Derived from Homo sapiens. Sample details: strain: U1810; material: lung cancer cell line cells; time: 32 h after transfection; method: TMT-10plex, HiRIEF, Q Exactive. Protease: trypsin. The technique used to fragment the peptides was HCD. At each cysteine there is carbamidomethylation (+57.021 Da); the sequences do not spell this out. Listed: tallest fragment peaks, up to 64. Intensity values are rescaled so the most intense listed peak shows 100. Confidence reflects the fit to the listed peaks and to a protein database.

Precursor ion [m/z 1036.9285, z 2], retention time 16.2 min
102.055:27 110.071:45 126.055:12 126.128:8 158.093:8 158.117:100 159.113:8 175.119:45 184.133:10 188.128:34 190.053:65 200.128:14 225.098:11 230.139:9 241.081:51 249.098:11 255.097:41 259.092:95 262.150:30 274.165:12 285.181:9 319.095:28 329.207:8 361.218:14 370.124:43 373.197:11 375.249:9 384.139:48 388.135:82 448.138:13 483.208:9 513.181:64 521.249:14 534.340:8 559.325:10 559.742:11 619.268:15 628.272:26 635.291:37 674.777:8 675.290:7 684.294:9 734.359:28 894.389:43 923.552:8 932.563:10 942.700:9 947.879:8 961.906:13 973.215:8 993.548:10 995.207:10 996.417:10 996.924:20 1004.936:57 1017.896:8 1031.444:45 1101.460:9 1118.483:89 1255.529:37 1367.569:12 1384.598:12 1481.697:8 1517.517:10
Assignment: [Acetyl]-M[Oxidation]EEELQHSHCVNCVSR
Certainty: 99%
PTMs: acetylation on the N-terminus and oxidation on M1
Elemental formula: C81H129N27O31S3
Calculated mass: 2071.8510 Da
Error: -4.1 ppm
Intensity explained: 61%
Species: Homo sapiens
Precursor neutral mass: 2071.842 Da
Stretches of unproven order: E4-Q6
Ions assigned: 175.119 [y1 +R]; 262.150 [y2 +S]; 361.218 [y3 +V]; 521.249 [y4 +C]; 635.291 [y5 +N]; 734.359 [y6 +V]; 894.389 [y7 +C]; 1031.444 [y8 +H]; 1118.483 [y9 +S]; 559.742 [y9++]; 1255.529 [y10 +H]; 628.272 [y10++]; 190.053 [b1 +[Acetyl]-M[Oxidation]]; 319.095 [b2 +E]; 448.138 [b3 +E]; 158.093 [y1-NH3]; 1101.460 [y9-NH3]; 619.268 [y10-H2O++]; 255.097 [b2-CH4SO]; 384.139 [b3-CH4SO]; 513.181 [b4-CH4SO]; 1004.936 [prec-CH4SO++]; 370.124 [int. EEE-H2O]; 388.135 [int. EEE]; 102.055 [E immonium]; 110.071 [H immonium]